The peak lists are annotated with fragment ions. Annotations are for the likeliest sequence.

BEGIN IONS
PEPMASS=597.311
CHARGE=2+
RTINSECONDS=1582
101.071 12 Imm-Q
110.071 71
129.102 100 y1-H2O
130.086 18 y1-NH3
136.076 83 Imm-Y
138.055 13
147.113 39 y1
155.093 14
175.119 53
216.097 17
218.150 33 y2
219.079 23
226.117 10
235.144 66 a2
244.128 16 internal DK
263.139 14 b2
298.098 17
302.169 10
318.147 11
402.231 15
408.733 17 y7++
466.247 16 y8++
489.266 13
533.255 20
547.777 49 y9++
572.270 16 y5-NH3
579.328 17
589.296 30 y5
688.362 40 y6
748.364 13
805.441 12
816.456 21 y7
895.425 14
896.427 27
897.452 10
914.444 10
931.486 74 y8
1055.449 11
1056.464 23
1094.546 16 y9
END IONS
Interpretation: VYDKVQNEAK (confidence 99%)
Modified residues: none | Share of listed intensity explained: 61% | Bonds covered: 7 of 9 | From protein: Long-chain-fatty-acid--CoA ligase 5 (Acsl5, Q8JZR0)

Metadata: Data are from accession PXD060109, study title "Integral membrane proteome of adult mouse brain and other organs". organism=Mus musculus. Experimental condition: genotype: wild type; material: bladder; extract: integral membrane fraction (carbonate-extracted); time: adult. The peptides come from proteins digested with trypsin.